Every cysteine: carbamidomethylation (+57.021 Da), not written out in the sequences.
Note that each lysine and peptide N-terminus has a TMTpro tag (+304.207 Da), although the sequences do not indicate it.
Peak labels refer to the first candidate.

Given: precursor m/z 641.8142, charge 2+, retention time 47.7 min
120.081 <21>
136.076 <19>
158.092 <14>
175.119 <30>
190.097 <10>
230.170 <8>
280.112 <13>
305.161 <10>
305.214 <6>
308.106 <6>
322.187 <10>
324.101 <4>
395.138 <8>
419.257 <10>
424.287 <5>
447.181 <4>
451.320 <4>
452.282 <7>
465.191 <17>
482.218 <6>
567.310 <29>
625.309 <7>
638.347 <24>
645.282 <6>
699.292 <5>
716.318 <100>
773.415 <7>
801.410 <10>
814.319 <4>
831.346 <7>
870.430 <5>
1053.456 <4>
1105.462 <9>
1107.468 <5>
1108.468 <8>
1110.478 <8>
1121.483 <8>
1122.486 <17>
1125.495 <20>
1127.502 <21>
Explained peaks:
175.119,y1
322.187,y2
482.218,y3
645.282,y4
716.318,y5
831.346,y6
452.282,b1
567.310,b2
638.347,b3
801.410,b4
158.092,y1-NH3
305.161,y2-NH3
465.191,y3-NH3
699.292,y5-NH3
814.319,y6-NH3
424.287,a1
773.415,a4
280.112,int CF-CO
308.106,int CF
324.101,int YC
395.138,int AYC
120.081,imm(F)
136.076,imm(Y)
305.214,cleaved tag
Peptide: FDAYCFR
Estimated confidence: secure
Alternative assignments: nothing close
Chemical formula: C53[13C]7H84N12[15N]2O15S | Calculated mass: 1281.6137 Da | Mass error: +0.1 ppm | Neutral mass: 1281.614 Da | Residues whose order the peaks leave open: none

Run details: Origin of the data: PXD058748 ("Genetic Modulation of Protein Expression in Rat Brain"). Biological source: Rattus norvegicus. The sample: material: whole brain. Protease: trypsin. The spectra come from Orbitrap Fusion, and fragmentation was by HCD.